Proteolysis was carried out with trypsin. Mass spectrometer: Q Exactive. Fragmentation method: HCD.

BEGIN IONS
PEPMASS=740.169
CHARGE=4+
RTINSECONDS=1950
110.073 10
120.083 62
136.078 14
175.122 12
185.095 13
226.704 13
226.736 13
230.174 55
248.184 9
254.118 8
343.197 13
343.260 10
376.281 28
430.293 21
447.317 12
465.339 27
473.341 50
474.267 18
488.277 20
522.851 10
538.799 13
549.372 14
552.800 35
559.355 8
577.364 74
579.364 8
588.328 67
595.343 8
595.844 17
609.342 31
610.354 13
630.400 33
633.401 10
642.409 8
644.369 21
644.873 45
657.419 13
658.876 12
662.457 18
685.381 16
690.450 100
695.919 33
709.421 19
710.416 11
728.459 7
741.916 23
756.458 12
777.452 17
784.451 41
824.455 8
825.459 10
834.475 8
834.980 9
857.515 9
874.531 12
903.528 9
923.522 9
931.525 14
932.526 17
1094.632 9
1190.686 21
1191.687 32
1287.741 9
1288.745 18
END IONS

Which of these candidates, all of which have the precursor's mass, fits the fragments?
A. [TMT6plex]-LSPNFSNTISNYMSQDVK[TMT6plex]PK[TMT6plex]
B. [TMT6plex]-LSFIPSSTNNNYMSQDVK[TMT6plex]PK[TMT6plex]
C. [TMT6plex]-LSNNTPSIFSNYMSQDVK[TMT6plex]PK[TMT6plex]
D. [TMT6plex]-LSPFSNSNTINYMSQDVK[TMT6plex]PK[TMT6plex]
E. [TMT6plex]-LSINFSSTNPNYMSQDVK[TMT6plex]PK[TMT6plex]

B = [TMT6plex]-LSFIPSSTNNNYMSQDVK[TMT6plex]PK[TMT6plex]. The matched b and y ions number 10 for A, 13 for B, 10 for C, 10 for D and 11 for E.

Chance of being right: 99%
Peak assignments: 120.083 [immonium F], 136.078 [immonium Y], 230.174 [tag ion], 343.260 [b1], 376.281 [y1], 430.293 [b2], 465.339 [y4++], 473.341 [y2], 522.851 [y5++], 549.372 [a3], 559.355 [b3-H2O], 577.364 [b3], 630.400 [y7++], 662.457 [a4], 690.450 [b4], 695.919 [y8++], 777.452 [y9++], 834.475 [y10++], 834.980 [y10++ 13C], 874.531 [b6]
Another precursor seems to contribute: [TMT6plex]-VSAGLAENQSLSEAWAK[TMT6plex] [z=3] - 447.317 [y2], 633.401 [y3], 657.419 [b5], 728.459 [b6], 857.515 [b7]